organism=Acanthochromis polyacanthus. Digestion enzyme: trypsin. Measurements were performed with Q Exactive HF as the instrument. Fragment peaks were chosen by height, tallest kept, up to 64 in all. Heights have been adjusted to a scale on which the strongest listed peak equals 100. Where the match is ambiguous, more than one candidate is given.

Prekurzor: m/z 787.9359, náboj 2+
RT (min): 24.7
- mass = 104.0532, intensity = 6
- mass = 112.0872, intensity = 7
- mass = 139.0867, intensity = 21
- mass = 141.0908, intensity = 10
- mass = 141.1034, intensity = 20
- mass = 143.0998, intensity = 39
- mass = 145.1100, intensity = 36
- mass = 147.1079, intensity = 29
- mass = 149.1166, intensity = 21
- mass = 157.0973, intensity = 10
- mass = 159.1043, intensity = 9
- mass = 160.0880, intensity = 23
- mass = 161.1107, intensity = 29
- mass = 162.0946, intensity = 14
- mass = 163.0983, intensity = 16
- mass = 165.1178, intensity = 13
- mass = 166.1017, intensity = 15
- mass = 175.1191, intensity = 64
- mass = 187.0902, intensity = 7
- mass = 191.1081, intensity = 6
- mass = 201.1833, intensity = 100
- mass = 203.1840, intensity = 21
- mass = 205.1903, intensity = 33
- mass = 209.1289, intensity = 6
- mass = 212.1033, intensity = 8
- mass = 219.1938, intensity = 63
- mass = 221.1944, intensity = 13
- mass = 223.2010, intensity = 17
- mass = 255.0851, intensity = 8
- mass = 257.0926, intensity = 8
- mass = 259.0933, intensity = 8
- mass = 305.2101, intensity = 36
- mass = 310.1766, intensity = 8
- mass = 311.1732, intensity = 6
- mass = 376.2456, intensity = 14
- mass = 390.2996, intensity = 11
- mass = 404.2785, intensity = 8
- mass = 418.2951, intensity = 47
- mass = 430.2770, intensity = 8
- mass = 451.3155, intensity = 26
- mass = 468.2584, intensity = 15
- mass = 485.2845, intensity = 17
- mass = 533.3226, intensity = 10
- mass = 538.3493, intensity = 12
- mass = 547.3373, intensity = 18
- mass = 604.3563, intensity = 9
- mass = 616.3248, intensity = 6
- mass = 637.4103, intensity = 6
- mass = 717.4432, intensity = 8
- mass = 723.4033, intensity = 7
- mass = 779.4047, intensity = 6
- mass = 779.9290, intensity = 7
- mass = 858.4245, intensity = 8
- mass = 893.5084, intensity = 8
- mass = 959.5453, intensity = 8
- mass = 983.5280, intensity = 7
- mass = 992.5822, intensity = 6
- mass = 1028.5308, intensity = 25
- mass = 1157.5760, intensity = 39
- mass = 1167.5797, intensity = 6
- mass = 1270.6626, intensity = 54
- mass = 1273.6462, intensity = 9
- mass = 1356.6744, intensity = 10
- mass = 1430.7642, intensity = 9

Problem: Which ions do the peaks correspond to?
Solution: y1 +R at 175.1191, y4 +PNV at 485.2845, y5 +M at 616.3248, y7 +QN at 858.4245, y9 +GI at 1028.5308, y10 +E at 1157.5760, b1 +(+304.21)-I at 418.2951, b2 +E at 547.3373, b3 +G at 604.3563, b4 +I at 717.4432, b6 +QN at 959.5453, y4-NH3 at 468.2584, a1 at 390.2996, internal PNV at 311.1732, immonium M at 104.0532, immonium R-NH3 at 112.0872, intact tag at 305.2101

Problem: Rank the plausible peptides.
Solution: (+304.21)-IEGIQNMPNVR 99%

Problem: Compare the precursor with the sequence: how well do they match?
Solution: The theoretical m/z is 787.9349, which gives an error of +1.2 ppm.